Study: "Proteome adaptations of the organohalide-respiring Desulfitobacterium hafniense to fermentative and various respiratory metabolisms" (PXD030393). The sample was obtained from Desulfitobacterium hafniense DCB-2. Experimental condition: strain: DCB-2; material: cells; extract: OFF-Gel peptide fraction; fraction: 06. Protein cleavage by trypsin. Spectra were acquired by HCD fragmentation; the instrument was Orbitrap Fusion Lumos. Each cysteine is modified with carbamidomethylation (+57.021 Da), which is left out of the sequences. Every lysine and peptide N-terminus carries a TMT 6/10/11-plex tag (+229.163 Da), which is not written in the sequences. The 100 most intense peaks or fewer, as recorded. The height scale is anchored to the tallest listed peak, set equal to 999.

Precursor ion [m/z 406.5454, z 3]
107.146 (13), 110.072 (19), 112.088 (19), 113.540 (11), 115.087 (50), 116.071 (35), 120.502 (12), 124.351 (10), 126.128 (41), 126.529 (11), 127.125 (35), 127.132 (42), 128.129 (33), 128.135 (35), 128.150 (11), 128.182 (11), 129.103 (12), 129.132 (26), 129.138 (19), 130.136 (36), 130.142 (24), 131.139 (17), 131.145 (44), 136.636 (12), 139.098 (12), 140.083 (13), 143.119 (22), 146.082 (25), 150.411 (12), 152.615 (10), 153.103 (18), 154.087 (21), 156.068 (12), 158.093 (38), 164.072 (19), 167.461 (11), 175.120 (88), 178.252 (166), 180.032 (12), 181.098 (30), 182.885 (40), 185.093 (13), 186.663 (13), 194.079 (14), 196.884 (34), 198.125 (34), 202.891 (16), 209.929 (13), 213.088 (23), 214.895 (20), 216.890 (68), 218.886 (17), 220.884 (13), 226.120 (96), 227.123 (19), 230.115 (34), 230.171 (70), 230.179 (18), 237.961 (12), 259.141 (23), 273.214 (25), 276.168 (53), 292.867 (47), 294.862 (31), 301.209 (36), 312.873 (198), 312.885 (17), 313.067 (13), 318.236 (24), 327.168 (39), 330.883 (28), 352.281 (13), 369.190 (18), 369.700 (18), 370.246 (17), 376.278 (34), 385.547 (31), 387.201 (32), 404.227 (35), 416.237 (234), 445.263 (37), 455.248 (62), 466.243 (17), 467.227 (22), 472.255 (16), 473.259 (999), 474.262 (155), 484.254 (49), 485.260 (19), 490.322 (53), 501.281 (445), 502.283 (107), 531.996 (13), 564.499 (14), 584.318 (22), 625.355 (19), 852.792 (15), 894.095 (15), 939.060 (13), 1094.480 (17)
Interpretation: ADGPM(+15.99)PQTR, 0.90; else ADGP(+15.99)MPQTR, 0.05
These differ only in where the modification sits.
Modified residues: oxidation on M5 | Error: +5.8 ppm | Intensity explained: 66% | Bonds covered: 7 of 8 | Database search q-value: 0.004 | Observed mass: 1216.614 Da | Peptide ends: one end was not made by the enzyme
Annotation (first sequence):
m/z 112.088: immonium R-NH3
m/z 126.128: reporter
m/z 127.125: reporter
m/z 127.132: reporter
m/z 128.129: reporter
m/z 128.135: reporter
m/z 129.132: reporter
m/z 129.138: reporter
m/z 130.136: reporter
m/z 130.142: reporter
m/z 131.139: reporter
m/z 131.145: reporter
m/z 158.093: y1-NH3+
m/z 175.120: y1+
m/z 198.125: PQ-CO internal
m/z 226.120: PQ internal
m/z 227.123: PQ internal isotope
m/z 230.115: QT internal
m/z 230.171: tag ion
m/z 259.141: y2-NH3+
m/z 273.214: a1+
m/z 276.168: y2+
m/z 301.209: b1+
m/z 327.168: PQT internal
m/z 387.201: y3-NH3+
m/z 404.227: y3+
m/z 416.237: b2+
m/z 445.263: a3+
m/z 455.248: b3-H2O+
m/z 473.259: b3+
m/z 474.262: b3+ isotope
m/z 484.254: y4-NH3+
m/z 485.260: y4-NH3+ isotope
m/z 501.281: y4+
m/z 502.283: y4+ isotope
m/z 584.318: y5-CH4SO+